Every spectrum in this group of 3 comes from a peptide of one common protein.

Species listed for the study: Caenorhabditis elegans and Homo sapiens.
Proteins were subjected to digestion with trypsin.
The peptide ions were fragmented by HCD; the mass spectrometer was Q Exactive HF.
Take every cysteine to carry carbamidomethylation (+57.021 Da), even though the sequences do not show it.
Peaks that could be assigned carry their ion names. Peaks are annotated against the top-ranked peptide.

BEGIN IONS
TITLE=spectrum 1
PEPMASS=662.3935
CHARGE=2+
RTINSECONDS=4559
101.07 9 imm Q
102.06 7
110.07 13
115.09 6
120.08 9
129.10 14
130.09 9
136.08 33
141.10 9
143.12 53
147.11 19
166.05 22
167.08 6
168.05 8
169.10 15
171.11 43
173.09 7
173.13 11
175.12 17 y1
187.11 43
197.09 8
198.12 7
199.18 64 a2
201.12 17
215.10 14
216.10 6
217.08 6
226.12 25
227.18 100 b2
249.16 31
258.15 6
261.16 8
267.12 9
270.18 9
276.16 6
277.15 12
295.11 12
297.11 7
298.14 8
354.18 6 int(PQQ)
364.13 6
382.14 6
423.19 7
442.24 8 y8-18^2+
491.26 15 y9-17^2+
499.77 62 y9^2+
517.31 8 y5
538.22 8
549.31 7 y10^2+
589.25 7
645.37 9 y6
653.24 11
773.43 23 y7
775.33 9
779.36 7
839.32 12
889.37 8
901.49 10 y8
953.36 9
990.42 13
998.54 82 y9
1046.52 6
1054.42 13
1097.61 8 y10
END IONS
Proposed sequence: ILVPQQQGSVVR - almost certain

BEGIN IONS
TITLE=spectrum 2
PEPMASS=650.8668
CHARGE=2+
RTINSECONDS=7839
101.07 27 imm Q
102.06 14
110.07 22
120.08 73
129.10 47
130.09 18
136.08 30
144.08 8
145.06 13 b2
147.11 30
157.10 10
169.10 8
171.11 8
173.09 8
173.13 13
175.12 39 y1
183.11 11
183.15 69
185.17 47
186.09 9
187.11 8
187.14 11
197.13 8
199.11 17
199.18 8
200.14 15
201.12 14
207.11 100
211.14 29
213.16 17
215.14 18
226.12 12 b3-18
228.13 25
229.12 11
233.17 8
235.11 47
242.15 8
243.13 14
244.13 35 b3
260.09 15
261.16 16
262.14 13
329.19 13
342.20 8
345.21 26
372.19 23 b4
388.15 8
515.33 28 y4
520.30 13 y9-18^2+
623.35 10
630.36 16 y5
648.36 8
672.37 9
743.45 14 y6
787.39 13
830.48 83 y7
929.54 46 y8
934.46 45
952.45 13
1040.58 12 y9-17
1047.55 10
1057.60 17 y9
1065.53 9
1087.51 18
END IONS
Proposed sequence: SGVQVSIDNILR - almost certain
Probable co-eluting peptide: GVPIFDTIEGPR/2 at m/z 650.85, with b2 (157.10), y3 (329.19), y6 (672.37), y7 (787.39), y8 (934.46), y9 (1047.55)

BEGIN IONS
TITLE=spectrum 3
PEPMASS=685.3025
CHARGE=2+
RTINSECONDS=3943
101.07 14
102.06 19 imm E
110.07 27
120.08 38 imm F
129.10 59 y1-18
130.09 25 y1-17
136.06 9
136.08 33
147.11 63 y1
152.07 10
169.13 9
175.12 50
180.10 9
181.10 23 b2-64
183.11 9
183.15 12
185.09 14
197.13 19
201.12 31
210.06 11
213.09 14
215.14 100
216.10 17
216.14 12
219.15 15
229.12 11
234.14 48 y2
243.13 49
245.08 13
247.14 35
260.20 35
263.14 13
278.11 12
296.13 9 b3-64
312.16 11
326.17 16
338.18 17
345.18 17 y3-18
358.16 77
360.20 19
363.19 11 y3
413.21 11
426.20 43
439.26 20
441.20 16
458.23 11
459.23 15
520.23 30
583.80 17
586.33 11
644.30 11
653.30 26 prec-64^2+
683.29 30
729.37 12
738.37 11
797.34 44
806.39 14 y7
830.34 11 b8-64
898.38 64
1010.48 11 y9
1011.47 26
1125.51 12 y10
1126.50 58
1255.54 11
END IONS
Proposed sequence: M(ox)PDGFDTNIESK - almost certain
Probable co-eluting peptide: LEDLTNYCGQR/2 at m/z 684.82, with y1 (175.12), b2 (243.13), b3 (358.16), y3 (360.20), y4 (520.23), y5 (683.29), y6 (797.34), y7 (898.38), y8 (1011.47), y9 (1126.50), y10 (1255.54)

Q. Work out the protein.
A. Zygote defective protein 9 (zyg-9, G5EEM5, Caenorhabditis elegans).

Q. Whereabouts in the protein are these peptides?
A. MPDGFDTNIESK (302-313), ILVPQQQGSVVR (884-895), SGVQVSIDNILR (1265-1276).

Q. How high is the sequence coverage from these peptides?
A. 36 of 1415 residues, which is 3%.